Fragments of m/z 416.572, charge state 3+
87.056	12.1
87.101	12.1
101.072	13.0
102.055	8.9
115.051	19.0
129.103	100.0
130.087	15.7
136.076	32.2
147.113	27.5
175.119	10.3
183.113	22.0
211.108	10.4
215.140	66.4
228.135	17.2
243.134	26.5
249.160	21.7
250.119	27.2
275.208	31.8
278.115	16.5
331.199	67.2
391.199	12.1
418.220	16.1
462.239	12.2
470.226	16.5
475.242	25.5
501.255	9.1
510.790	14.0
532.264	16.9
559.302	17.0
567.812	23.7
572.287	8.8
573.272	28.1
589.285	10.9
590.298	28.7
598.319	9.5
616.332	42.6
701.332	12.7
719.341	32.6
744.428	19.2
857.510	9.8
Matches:
1. INYIKPEDKK (prob. 99%)
Modified residues: none
Calculated mass: 1246.6921 Da
Share of listed intensity explained: 45%
Bonds covered: 7 of 9
Species: Homo sapiens
Annotated peaks: 147.113 is y(1), 275.208 is y(2), 616.332 is y(5), 744.428 is y(6), 857.510 is y(7), 510.790 is y(8)(2+), 567.812 is y(9)(2+), 228.135 is b(2), 391.199 is b(3), 129.103 is y(1)-18, 130.087 is y(1)-17, 598.319 is y(5)-18, 559.302 is y(9)-17(2+), 211.108 is b(2)-17, 470.226 is internal KPED, 87.056 is immonium N, 102.055 is immonium E, 136.076 is immonium Y

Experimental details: Sample origin: Homo sapiens. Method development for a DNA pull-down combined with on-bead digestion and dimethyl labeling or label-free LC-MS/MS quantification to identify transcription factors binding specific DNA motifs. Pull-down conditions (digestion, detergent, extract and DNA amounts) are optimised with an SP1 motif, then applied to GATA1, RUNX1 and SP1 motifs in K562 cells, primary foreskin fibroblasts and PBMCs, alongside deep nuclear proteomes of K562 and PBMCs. Conditions of this sample: treatment: SP1 motif DNA; method: label-free; reduction/alkylation: TCEP and MMTS. The digest was prepared with trypsin. Fragmentation by HCD.